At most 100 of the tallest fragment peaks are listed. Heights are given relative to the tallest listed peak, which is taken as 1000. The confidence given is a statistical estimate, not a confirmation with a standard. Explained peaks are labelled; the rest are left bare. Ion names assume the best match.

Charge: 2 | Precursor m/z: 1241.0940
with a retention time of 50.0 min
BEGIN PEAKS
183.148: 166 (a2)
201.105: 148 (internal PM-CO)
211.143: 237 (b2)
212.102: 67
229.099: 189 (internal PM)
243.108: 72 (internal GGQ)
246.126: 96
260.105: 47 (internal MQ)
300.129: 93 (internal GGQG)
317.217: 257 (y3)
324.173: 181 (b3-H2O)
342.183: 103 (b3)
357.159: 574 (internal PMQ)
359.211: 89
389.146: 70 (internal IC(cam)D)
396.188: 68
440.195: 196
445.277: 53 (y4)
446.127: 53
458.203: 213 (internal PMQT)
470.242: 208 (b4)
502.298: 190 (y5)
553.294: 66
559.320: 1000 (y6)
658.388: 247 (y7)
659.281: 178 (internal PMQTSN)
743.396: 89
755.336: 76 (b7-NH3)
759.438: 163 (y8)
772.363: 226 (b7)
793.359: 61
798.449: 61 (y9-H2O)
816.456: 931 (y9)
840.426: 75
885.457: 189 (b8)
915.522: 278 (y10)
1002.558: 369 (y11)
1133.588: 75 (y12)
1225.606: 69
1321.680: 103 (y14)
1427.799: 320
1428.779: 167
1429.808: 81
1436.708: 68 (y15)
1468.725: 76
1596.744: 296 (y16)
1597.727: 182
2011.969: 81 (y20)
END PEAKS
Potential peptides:
#1 LPMQTSNIC(cam)DTSMSVGTVGGQGIK, 99%
Molecular formula: C101H173N29O37S3
Calculated mass: 2480.1709 Da
Cleavages seen: 17 of 23
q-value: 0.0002
Organism: Homo sapiens
Observed mass: 2480.173 Da
Stretches of unproven order: L1-P2, T5-N7, T11-S12, G22-K24

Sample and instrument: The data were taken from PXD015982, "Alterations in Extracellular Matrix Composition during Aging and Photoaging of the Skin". Origin (species): Homo sapiens. The proteins had been digested by trypsin. Acquired on LTQ Orbitrap Velos.